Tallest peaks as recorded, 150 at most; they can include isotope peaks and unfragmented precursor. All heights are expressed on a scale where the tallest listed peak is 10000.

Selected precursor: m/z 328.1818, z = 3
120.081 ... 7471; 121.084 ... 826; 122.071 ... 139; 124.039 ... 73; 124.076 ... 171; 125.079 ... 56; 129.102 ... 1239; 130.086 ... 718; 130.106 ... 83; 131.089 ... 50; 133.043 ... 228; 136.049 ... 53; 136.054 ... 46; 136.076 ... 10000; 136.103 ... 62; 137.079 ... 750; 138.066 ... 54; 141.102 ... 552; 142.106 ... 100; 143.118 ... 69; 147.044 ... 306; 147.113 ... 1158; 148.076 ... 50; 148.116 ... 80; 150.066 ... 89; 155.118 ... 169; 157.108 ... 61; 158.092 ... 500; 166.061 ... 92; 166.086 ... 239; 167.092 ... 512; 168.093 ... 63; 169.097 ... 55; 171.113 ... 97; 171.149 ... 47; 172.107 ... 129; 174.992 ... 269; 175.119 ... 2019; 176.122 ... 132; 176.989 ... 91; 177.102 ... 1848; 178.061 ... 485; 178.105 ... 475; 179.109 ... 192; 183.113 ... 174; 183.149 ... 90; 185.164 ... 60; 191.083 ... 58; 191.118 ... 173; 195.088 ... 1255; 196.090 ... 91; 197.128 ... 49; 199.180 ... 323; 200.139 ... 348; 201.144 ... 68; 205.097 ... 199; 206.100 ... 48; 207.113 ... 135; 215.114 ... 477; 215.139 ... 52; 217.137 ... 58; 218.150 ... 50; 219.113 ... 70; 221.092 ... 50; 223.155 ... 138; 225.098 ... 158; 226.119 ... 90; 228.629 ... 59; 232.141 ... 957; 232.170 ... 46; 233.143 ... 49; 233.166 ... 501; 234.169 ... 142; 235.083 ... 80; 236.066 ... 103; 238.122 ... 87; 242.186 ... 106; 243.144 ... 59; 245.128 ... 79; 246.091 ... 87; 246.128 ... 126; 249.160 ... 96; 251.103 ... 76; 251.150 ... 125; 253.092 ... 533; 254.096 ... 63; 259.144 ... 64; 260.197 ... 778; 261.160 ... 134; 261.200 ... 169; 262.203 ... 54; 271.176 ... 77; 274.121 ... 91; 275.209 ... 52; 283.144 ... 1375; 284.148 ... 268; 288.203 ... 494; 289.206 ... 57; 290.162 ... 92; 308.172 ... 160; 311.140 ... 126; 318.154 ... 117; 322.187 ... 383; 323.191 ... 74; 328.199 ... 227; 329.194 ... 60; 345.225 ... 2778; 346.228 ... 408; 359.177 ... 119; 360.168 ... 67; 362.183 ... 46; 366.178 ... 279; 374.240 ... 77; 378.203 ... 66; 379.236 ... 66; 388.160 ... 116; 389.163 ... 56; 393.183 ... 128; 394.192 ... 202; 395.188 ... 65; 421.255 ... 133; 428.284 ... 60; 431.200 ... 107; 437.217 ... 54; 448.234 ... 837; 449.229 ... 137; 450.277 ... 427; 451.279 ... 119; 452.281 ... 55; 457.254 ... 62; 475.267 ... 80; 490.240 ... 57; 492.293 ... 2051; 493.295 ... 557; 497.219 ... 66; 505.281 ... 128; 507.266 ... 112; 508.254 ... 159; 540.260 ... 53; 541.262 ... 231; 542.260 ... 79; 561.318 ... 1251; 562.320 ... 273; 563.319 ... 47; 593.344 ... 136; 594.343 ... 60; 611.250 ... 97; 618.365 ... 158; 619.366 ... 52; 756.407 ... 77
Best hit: NLGHIC[Carbamidomethyl]LR
Confidence: strong
Other candidates: none
Modified residues: carbamidomethylation on C6
Molecular formula: C41H71N15O11S
Error: +5.8 ppm
Labelled peaks:
175.119 → y1
288.203 → y2
448.234 → y3
561.318 → y4
378.203 → y6^2
157.108 → y1-18
158.092 → y1-17
271.176 → y2-17
431.200 → y3-17
259.144 → b5-18^2
200.139 → a2
133.043 → Imm-C(cam)
176.122 → y1 isotope
201.144 → a2 isotope
289.206 → y2 isotope
562.320 → y4 isotope
563.319 → y4 2nd isotope

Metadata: The protein sample was treated with trypsin for digestion. The instrument was Q Exactive HF, and the fragmentation method was HCD.